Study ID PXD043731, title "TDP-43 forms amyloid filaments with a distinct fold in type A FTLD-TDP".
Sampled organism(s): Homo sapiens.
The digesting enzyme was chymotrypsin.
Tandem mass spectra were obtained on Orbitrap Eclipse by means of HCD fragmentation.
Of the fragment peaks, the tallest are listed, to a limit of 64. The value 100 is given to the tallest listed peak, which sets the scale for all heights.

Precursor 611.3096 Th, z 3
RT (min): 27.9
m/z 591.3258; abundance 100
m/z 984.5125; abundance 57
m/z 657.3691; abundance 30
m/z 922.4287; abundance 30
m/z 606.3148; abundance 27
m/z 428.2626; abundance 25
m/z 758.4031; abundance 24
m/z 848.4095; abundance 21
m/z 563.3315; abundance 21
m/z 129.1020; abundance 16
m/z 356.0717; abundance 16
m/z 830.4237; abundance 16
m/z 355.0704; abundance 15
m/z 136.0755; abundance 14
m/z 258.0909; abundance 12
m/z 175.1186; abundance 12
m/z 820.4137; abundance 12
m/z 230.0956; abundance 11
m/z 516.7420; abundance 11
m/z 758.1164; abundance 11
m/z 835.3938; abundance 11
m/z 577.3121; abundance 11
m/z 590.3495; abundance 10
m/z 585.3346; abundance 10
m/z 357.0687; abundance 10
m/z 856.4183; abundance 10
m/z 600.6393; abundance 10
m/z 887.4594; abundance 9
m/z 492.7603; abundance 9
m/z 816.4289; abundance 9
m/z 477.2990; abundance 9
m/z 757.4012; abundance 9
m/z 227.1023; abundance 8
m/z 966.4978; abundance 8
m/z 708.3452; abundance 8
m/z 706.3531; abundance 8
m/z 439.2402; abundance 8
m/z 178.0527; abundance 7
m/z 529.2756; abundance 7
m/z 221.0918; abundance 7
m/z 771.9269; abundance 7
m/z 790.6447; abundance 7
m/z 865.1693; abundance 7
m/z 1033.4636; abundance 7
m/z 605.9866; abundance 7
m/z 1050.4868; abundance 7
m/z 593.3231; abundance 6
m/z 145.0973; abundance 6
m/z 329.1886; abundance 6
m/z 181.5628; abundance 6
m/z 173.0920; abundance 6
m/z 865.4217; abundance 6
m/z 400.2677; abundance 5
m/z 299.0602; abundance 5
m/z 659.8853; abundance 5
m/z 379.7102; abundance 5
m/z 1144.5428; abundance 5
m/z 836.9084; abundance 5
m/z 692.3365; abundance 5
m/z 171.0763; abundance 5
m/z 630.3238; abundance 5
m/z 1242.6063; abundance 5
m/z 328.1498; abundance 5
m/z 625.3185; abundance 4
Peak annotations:
129.1020: y1-H2O
136.0755: imm(Y)
328.1498: int(PET)
329.1886: y5 2+
379.7102: y6 2+
400.2677: a4
428.2626: b4
492.7603: y8 2+
563.3315: a5
591.3258: b5
657.3691: y5
820.4137: a7
848.4095: b7
887.4594: y7
966.4978: y8-H2O
984.5125: y8
1144.5428: y9
Candidates, best first:
1) RASLYPC(cam)PETPQERK (very high, 99%)
Modifications: carbamidomethylation on C7 | Precursor mass error: +1.3 ppm | Explained intensity: 44% | Backbone bonds with an ion: 7 of 14 | Termini: one end was not made by the enzyme